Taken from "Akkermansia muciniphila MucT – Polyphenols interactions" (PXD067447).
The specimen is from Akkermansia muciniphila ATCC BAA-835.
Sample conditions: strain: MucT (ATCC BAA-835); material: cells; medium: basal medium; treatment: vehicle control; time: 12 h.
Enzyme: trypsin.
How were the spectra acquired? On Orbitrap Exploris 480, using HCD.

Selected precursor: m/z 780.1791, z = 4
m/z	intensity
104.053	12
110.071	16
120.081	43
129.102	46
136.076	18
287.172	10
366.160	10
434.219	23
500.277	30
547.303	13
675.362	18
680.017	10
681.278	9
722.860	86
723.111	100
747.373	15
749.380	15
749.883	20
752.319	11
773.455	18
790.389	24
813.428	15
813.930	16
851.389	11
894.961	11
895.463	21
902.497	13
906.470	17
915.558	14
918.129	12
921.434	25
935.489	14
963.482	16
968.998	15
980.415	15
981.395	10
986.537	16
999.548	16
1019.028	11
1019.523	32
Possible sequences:
1. AIQHDLLDPLSLKLLEGDFPEGTEIVVR | 0.60
Measured neutral mass: 3116.687 Da
Explained peaks: 773.455 is y7 | 902.497 is y8 | 999.548 is y9 | 500.277 is y9 2+ | 906.470 is b8 | 986.537 is b18 2+ | 110.071 is immonium H | 120.081 is immonium F
Probable second peptide in the scan: MPHGEELDAVTFYKTLYAKMDQLGMAR [z=4] - 366.160 is b3 | 434.219 is y4 | 547.303 is y5 | 675.362 is y6 | 790.389 is y7 | 921.434 is y8 | 980.415 is b9